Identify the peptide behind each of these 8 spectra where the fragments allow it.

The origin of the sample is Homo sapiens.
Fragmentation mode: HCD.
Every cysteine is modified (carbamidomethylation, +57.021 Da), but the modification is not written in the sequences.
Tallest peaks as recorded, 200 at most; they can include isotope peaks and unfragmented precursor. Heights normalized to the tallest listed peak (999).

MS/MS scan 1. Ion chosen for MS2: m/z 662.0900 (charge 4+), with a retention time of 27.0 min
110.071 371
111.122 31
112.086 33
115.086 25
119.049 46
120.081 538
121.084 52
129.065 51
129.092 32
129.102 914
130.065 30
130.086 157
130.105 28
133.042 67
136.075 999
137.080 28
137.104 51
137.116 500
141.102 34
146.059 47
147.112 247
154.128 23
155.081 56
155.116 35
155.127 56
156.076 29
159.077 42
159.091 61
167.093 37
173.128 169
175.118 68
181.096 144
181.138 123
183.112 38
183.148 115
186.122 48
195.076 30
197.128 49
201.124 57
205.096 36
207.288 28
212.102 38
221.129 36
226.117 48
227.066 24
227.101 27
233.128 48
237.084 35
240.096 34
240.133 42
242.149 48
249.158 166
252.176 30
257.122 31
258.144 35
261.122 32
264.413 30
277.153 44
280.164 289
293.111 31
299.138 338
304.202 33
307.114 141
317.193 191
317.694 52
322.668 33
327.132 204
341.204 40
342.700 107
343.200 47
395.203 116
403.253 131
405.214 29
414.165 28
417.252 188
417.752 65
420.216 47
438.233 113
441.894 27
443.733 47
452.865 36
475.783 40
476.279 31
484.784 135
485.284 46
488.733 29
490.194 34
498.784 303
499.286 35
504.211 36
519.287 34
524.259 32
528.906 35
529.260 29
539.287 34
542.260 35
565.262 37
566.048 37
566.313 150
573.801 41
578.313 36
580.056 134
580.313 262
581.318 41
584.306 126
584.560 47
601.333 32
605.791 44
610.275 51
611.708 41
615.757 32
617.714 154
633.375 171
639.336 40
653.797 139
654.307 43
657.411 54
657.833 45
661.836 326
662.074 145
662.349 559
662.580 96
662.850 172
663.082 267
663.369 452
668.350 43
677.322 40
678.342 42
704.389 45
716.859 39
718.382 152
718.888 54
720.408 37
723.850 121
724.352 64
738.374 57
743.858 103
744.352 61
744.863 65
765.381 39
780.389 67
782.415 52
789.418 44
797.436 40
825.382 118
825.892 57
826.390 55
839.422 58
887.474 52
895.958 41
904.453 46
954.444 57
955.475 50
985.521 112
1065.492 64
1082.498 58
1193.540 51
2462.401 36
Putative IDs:
- RKYGKSLYYYIQQDTKGDYQK (almost certain, 99%)
Theoretical neutral mass: 2644.3286 Da
Bonds covered: 14 of 20
What each peak is:
112.086  immonium R-NH3
129.102  y1-H2O+
130.086  y1-NH3+
130.105  y1-H2O+ isotope
136.075  immonium Y
137.080  immonium Y isotope
147.112  y1+
258.144  y2-NH3+
317.193  b5++
317.694  b5++ isotope
405.214  internal-YIQ
417.252  b7++
417.752  b7++ isotope
420.216  y7++
438.233  y3+
441.894  y11+++
490.194  internal-YYY
498.784  b8++
499.286  b8++ isotope
580.313  b9++
605.791  y10++
610.275  y5+
633.375  b5+
657.833  parent-NH3++++
718.382  b11++
718.888  b11++ isotope
720.408  b6+
738.374  y6+
743.858  y12++
782.415  b12++
825.382  y13++
839.422  y7+
954.444  y8+
1065.492  y9-NH3+
1082.498  y9+
1193.540  y10-NH3+

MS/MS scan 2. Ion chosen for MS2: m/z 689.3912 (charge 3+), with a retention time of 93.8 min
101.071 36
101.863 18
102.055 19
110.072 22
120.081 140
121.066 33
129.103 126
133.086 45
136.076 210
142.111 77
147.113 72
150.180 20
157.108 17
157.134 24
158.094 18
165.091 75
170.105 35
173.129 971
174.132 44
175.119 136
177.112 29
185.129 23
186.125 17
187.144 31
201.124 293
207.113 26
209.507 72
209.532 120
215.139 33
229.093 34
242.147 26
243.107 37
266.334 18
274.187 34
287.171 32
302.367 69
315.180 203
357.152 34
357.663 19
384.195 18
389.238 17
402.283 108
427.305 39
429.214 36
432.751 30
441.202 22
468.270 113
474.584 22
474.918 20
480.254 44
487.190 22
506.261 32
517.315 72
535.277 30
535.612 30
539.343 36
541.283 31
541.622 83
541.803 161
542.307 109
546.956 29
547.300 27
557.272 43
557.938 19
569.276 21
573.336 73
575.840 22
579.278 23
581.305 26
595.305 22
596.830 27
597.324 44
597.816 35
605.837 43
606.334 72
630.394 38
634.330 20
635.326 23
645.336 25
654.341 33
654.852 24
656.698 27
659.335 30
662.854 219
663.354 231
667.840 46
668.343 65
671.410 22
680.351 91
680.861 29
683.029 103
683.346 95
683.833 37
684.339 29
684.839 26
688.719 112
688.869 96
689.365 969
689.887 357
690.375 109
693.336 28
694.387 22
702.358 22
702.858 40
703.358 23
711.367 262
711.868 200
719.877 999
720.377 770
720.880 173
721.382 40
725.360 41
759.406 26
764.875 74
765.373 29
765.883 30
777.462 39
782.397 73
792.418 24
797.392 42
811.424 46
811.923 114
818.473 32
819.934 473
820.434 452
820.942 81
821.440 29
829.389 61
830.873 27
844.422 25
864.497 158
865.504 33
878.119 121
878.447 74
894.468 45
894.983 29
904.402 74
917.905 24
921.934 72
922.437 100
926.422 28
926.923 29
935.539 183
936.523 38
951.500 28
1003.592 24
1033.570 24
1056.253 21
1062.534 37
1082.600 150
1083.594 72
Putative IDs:
- [+43.0058]-QIKTLNNKFASFIDKVR via the M+1 peak (highly likely, 90%)
Theoretical neutral mass: 2064.1480 Da
Bonds covered: 9 of 16
What each peak is:
101.071  immonium Q
120.081  immonium F
157.108  y1-H2O+
158.094  y1-NH3+
175.119  y1+
274.187  y2+
389.238  y6++
402.283  y3+
432.751  y7++
468.270  y8++
517.315  y4+
541.803  y9++
542.307  y9++ isotope
630.394  y5+
777.462  y6+
864.497  y7+
865.504  y7+ isotope
935.539  y8+
1082.600  y9+

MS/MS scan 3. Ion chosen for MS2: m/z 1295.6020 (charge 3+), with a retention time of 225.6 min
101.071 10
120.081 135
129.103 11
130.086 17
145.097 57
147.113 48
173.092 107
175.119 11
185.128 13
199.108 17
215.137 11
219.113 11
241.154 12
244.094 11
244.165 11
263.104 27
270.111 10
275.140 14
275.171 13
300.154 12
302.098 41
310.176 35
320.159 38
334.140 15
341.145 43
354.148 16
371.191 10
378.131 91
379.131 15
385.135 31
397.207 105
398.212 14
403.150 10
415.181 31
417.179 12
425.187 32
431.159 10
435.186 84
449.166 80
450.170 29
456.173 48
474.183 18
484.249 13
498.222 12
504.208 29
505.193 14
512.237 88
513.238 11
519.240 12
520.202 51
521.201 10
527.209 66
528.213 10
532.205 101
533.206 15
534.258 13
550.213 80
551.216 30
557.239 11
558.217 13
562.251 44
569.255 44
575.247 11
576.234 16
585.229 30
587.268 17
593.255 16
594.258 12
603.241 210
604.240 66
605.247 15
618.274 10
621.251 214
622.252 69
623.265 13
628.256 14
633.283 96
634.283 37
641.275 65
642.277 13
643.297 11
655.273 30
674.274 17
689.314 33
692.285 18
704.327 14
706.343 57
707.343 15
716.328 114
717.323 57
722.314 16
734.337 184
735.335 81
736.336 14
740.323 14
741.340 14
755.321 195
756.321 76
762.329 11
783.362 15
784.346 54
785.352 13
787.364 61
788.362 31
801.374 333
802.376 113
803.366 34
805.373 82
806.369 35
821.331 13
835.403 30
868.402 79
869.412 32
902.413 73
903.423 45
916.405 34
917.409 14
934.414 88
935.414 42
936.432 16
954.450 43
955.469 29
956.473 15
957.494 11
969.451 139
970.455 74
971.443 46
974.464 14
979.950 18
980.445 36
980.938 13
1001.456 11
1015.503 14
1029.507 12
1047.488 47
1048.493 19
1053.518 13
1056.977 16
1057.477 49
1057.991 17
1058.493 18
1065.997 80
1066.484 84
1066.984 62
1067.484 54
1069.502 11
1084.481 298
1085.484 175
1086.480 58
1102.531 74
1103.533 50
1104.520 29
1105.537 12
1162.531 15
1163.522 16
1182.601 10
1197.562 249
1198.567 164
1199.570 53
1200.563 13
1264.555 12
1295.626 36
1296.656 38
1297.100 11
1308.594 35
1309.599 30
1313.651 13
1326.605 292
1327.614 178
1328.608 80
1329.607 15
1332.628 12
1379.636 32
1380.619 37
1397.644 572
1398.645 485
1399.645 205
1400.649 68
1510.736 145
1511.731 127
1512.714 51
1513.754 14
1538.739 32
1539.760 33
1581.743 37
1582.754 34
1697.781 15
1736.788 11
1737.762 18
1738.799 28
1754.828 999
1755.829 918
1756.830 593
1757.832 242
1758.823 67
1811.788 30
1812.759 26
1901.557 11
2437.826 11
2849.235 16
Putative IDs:
- YEIQN[+0.9840]APEQACHLAKTAFDDAIAELDTLNEDSYK (about even, 60%)
- YEIQNAPEQACHLAKTAFDDAIAELDTLNEDSYK via the M+1 peak (less likely, 15%)
- YEIQ[+0.9840]NAPEQACHLAKTAFDDAIAELDTLNEDSYK (less likely, 15%)
- YEIQNAPEQ[+0.9840]ACHLAKTAFDDAIAELDTLNEDSYK (less likely, 10%)
What each peak is (first sequence):
101.071  immonium Q
120.081  immonium F
129.103  y1-H2O+
130.086  y1-NH3+
145.097  internal-TA-CO
147.113  y1+
173.092  internal-TA
185.128  internal-LA
199.108  y3++
215.137  internal-TL
219.113  internal-AF
244.094  internal-QN[+0.9840]
263.104  internal-FD
300.154  internal-DAI
302.098  internal-DDA
310.176  y2+
320.159  internal-TAF
334.140  internal-AFD
371.191  internal-EIQ
378.131  internal-FDD
379.131  internal-FDD isotope
397.207  y3+
398.212  y3+ isotope
415.181  internal-DDAI
435.186  internal-TAFD
449.166  internal-AFDD
450.170  internal-AFDD isotope
512.237  y4+
513.238  y4+ isotope
534.258  b4+
623.265  y5-H2O+
641.275  y5+
642.277  y5+ isotope
755.321  y6+
756.321  y6+ isotope
868.402  y7+
869.412  y7+ isotope
969.451  y8+
970.455  y8+ isotope
971.443  y17-NH3++
979.950  y17++
980.445  y17++ isotope
980.938  y17++ 2nd isotope
1056.977  y19-H2O++
1057.477  y19-NH3++
1065.997  y19++
1066.484  y9-H2O+
1067.484  y9-H2O+ isotope
1084.481  y9+
1085.484  y9+ isotope
1086.480  y9+ 2nd isotope
1197.562  y10+
1198.567  y10+ isotope
1199.570  y10+ 2nd isotope
1308.594  y11-H2O+
1309.599  y11-H2O+ isotope
1326.605  y11+
1327.614  y11+ isotope
1328.608  y11+ 2nd isotope
1329.607  y11+ 3rd isotope
1379.636  y12-H2O+
1380.619  y12-NH3+
1397.644  y12+
1398.645  y12+ isotope
1399.645  y12+ 2nd isotope
1400.649  y12+ 3rd isotope
1510.736  y13+
1511.731  y13+ isotope
1581.743  y14+
1582.754  y14+ isotope
1736.788  b15-H2O+
1754.828  b15+
1755.829  b15+ isotope
1756.830  b15+ 2nd isotope
1757.832  b15+ 3rd isotope

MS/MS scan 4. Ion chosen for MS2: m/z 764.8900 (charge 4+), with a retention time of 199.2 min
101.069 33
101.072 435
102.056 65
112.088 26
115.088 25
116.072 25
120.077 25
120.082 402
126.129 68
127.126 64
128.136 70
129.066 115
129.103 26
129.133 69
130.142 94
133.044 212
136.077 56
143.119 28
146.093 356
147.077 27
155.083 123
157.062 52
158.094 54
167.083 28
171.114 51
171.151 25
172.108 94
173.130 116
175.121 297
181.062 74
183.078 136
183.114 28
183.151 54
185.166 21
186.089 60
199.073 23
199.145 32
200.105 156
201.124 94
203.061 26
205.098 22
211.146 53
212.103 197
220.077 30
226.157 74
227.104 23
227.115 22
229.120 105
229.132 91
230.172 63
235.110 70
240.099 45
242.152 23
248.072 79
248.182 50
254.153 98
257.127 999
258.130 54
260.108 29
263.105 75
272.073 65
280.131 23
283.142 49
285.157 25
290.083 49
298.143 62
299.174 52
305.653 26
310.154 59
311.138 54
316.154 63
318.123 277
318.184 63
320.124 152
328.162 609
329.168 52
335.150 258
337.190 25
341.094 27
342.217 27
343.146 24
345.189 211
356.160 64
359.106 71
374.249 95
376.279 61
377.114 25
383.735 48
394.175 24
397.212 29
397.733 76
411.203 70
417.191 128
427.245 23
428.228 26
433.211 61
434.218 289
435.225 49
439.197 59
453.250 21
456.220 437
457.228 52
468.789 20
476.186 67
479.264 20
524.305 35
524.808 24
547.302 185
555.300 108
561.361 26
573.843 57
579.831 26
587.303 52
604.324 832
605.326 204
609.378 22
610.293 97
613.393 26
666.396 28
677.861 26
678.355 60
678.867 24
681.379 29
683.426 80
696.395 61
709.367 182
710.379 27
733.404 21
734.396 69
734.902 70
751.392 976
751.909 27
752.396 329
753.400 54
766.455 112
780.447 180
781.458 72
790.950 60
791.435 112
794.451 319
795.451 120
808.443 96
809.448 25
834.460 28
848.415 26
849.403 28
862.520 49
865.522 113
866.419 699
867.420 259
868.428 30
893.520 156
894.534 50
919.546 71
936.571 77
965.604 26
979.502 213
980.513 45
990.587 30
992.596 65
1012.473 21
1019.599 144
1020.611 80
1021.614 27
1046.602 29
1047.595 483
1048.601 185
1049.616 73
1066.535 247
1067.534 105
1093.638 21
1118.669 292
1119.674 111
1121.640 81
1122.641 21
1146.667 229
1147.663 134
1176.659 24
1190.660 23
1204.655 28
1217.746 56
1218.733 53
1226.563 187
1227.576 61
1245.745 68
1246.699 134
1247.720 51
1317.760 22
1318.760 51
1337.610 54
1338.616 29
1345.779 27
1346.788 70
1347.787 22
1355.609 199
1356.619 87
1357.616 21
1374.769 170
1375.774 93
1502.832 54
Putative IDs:
- RAQAQPGVPLGELGQVVECSLDFGLVCR via the M+1 peak (more likely than not, 75%)
- RAQAQPGVPLGELGQ[+0.9840]VVECSLDFGLVCR (less likely, 15%)
What each peak is (first sequence):
101.072  immonium Q
102.056  immonium E
112.088  immonium R-NH3
120.082  immonium F
133.044  immonium C(cam)
158.094  y1-NH3+
175.121  y1+
283.142  internal-QPG
285.157  internal-GQV
299.174  internal-LGQ
318.123  y2-NH3+
320.124  internal-DFG
328.162  internal-QAQ
329.168  internal-QAQ isotope
335.150  y2+
377.114  internal-ECS
417.191  y3-NH3+
427.245  b4+
433.211  internal-LDFG
434.218  y3+
435.225  y3+ isotope
453.250  b9++
547.302  y4+
555.300  b5+
604.324  y5+
605.326  y5+ isotope
681.379  a7+
709.367  b7+
751.392  y6+
751.909  b15++
752.396  y6+ isotope
753.400  y6+ 2nd isotope
780.447  a8+
808.443  b8+
809.448  b8+ isotope
848.415  y7-H2O+
866.419  y7+
867.420  y7+ isotope
868.428  y7+ 2nd isotope
979.502  y8+
980.513  y8+ isotope
1066.535  y9+
1067.534  y9+ isotope
1226.563  y10+
1227.576  y10+ isotope
1337.610  y11-H2O+
1338.616  y11-H2O+ isotope
1355.609  y11+
1356.619  y11+ isotope
1357.616  y11+ 2nd isotope

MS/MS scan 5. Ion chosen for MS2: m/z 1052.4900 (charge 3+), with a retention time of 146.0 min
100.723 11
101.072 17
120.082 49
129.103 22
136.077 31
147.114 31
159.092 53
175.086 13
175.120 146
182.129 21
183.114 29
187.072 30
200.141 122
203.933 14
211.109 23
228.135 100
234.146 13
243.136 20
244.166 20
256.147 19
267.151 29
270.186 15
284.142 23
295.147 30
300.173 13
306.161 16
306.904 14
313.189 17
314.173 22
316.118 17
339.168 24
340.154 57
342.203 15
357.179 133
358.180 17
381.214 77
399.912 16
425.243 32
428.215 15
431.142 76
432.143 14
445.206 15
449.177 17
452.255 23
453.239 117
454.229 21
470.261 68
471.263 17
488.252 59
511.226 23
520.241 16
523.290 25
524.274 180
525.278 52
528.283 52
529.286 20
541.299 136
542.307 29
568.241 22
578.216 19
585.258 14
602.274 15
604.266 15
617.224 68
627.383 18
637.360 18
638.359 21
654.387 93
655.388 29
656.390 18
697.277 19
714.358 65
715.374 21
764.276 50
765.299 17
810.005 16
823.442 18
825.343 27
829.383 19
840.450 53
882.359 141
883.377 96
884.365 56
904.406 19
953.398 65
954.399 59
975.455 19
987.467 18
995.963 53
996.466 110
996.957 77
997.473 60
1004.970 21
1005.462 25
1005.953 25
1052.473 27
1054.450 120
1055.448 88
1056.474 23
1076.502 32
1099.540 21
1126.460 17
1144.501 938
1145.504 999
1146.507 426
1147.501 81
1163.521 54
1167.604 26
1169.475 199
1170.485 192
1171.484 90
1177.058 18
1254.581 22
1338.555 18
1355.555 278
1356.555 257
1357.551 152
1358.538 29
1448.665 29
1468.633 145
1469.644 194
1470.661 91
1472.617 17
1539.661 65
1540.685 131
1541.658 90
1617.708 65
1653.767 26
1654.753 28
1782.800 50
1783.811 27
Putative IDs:
- [+43.0058]-YIADIEVDGKQVELALWDTAGQEDYDR (highly likely, 90%)
Theoretical neutral mass: 3154.4731 Da
Bonds covered: 12 of 26
What each peak is:
101.072  immonium Q
136.077  immonium Y
159.092  immonium W
175.120  y1+
314.173  internal-ELA
339.168  internal-QVE-H2O
342.203  internal-IEV
357.179  internal-QVE
358.180  internal-QVE isotope
470.261  internal-QVEL
471.263  internal-QVEL isotope
568.241  y4+
697.277  y5+
825.343  y6+
882.359  y7+
953.398  y8+
954.399  y8+ isotope
995.963  y17-H2O++
996.466  y17-NH3++
1004.970  y17++
1005.462  y17++ isotope
1054.450  y9+
1055.448  y9+ isotope
1169.475  y10+
1170.485  y10+ isotope
1171.484  y10+ 2nd isotope
1355.555  y11+
1356.555  y11+ isotope
1357.551  y11+ 2nd isotope
1468.633  y12+
1469.644  y12+ isotope
1539.661  y13+

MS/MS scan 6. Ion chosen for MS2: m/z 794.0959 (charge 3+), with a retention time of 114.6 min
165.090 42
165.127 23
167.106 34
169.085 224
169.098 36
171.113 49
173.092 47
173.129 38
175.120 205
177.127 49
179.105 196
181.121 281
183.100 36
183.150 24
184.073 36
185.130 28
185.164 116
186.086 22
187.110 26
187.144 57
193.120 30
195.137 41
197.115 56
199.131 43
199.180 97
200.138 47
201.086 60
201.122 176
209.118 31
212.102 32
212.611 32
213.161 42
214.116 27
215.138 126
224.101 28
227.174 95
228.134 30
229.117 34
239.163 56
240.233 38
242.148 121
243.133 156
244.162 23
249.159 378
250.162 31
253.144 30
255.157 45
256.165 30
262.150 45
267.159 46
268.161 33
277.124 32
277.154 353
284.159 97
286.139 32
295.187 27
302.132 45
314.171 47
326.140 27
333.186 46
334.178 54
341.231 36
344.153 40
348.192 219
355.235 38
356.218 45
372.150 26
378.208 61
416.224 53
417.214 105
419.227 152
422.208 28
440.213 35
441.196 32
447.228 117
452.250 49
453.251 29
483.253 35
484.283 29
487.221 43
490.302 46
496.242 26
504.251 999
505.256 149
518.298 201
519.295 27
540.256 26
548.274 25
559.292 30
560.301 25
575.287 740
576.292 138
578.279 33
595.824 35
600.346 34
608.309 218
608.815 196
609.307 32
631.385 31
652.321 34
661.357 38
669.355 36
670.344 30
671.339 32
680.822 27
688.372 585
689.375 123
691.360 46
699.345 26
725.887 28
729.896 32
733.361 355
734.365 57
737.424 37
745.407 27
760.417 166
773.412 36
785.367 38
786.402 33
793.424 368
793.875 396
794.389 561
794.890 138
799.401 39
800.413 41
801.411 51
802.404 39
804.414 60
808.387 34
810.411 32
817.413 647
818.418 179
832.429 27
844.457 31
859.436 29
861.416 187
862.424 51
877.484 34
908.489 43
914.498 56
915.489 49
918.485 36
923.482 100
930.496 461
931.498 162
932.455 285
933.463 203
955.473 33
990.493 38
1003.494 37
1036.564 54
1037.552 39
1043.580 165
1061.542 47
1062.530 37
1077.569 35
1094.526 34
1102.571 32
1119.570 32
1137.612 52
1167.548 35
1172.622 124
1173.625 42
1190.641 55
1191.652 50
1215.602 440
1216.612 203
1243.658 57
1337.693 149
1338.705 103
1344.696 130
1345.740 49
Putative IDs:
- YLAAVLEYLTAEILELAGNASR (almost certain, 99%)
Theoretical neutral mass: 2379.2686 Da
Bonds covered: 20 of 21
What each peak is:
171.113  internal-AV
173.092  internal-TA
175.120  y1+
185.164  internal-VL-CO
186.086  internal-NA
187.144  internal-LT-CO
199.180  internal-IL-CO
201.086  internal-AE
213.161  internal-VL
215.138  internal-LT
227.174  internal-IL
242.148  internal-AAV
243.133  internal-LE
249.159  a2+
250.162  a2+ isotope
256.165  internal-LAA
262.150  y2+
277.154  b2+
302.132  internal-TAE
314.171  internal-AEI
333.186  y3+
348.192  b3+
355.235  internal-LAAV
356.218  internal-EIL
419.227  b4+
447.228  y4+
487.221  y5-NH3+
490.302  a5+
504.251  y5+
505.256  y5+ isotope
518.298  b5+
575.287  y6+
576.292  y6+ isotope
631.385  b6+
671.339  y7-NH3+
688.372  y7+
689.375  y7+ isotope
760.417  b7+
799.401  y8-H2O+
817.413  y8+
818.418  y8+ isotope
923.482  b8+
930.496  y9+
931.498  y9+ isotope
1036.564  b9+
1043.580  y10+
1137.612  b10+
1172.622  y11+
1173.625  y11+ isotope
1190.641  b11-H2O+
1191.652  b11-H2O+ isotope
1243.658  y12+
1337.693  b12+
1338.705  b12+ isotope
1344.696  y13+

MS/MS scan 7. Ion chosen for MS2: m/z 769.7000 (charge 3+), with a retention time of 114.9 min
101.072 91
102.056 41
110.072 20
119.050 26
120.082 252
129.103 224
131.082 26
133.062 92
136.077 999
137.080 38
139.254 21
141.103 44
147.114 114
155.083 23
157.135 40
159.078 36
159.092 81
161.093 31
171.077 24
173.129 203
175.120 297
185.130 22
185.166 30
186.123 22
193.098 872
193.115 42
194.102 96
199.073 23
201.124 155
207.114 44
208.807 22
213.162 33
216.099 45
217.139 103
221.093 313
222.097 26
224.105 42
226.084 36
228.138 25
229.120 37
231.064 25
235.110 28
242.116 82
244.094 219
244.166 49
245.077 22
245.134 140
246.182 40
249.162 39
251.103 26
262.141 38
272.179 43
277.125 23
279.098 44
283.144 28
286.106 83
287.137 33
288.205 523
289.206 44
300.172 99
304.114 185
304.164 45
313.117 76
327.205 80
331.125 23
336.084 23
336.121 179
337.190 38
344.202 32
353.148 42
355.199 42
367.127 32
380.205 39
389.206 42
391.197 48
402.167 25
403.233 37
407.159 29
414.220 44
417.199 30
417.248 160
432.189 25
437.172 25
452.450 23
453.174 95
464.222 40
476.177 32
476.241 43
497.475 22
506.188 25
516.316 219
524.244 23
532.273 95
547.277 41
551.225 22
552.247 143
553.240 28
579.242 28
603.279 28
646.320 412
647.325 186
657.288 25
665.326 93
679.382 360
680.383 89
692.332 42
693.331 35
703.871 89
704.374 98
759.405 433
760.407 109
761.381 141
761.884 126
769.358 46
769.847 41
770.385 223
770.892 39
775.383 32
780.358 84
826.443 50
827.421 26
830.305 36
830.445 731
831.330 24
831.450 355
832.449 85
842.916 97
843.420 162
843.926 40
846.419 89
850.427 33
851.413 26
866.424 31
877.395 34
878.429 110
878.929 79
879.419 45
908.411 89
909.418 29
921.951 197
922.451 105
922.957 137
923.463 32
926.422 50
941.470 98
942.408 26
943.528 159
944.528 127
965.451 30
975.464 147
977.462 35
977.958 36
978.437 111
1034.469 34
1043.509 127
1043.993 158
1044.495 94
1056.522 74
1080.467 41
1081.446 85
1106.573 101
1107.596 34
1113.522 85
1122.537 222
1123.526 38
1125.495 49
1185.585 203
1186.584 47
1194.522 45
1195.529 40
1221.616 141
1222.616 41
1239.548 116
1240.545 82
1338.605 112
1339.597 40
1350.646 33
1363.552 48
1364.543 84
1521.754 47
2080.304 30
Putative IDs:
- GYDQSAYDGKDYIALNEDLR via the M+1 peak (highly likely, 90%)
Theoretical neutral mass: 2305.0499 Da
Bonds covered: 16 of 19
What each peak is:
101.072  immonium Q
102.056  immonium E
131.082  internal-SA-CO
136.077  immonium Y
137.080  immonium Y isotope
157.135  internal-IA-CO
159.078  internal-SA
175.120  y1+
185.130  internal-IA
186.123  internal-GK
193.098  a2+
193.115  y3-H2O++
194.102  a2+ isotope
201.124  internal-DL-CO
207.114  internal-AY-CO
216.099  internal-QS
221.093  b2+
222.097  b2+ isotope
229.120  internal-DL
235.110  internal-AY
244.094  internal-DQ
245.077  internal-ED
251.103  internal-YD-CO
279.098  internal-YD
287.137  internal-QSA
288.205  y2+
289.206  y2+ isotope
313.117  internal-DQS-H2O
331.125  internal-DQS
336.121  b3+
380.205  y6++
402.167  internal-DQSA
403.233  y3+
407.159  internal-YDQ
437.172  internal-SAYD
532.273  y4+
646.320  y5+
647.325  y5+ isotope
703.871  y12++
704.374  y12++ isotope
759.405  y6+
760.407  y6+ isotope
761.381  y13++
761.884  y13++ isotope
769.358  parent+++
830.445  y7+
831.450  y7+ isotope
832.449  y7+ 2nd isotope
842.916  y14++
843.420  y14++ isotope
843.926  y14++ 2nd isotope
878.429  y15++
878.929  y15++ isotope
921.951  y16++
922.451  y16++ isotope
922.957  y16++ 2nd isotope
923.463  y16++ 3rd isotope
943.528  y8+
944.528  y8+ isotope
977.462  y17-NH3++
977.958  y17-NH3++ isotope
1221.616  y10+
1222.616  y10+ isotope
1363.552  b12+
1521.754  y13+

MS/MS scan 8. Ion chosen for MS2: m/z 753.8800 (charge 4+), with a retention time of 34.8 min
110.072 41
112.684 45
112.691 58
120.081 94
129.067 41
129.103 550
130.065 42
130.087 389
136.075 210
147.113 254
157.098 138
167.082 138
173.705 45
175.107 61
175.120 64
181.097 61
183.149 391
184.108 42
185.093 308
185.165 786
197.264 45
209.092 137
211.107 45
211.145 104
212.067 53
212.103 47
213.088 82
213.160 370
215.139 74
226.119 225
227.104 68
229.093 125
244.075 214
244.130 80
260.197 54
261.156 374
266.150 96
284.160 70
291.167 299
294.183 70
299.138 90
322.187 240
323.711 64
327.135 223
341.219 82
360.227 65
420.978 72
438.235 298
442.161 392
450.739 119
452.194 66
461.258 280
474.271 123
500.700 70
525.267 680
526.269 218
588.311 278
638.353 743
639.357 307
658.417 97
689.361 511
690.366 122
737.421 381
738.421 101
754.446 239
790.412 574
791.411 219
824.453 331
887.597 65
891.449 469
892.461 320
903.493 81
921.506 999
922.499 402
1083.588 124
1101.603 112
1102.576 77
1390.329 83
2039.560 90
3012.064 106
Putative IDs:
- [+43.0058]-VARAGGIETIANEFSDRCTPSVISFGSK (highly likely, 90%)
Theoretical neutral mass: 3011.4771 Da
Bonds covered: 8 of 27
What each peak is:
120.081  immonium F
129.103  y1-H2O+
130.087  y1-NH3+
147.113  y1+
211.107  y4-NH3++
266.150  internal-PSV-H2O
284.160  internal-PSV
291.167  y3+
438.235  y4+
461.258  y9++
525.267  y5+
526.269  y5+ isotope
638.353  y6+
639.357  y6+ isotope
737.421  y7+
738.421  y7+ isotope
824.453  y8+
903.493  y9-H2O+
921.506  y9+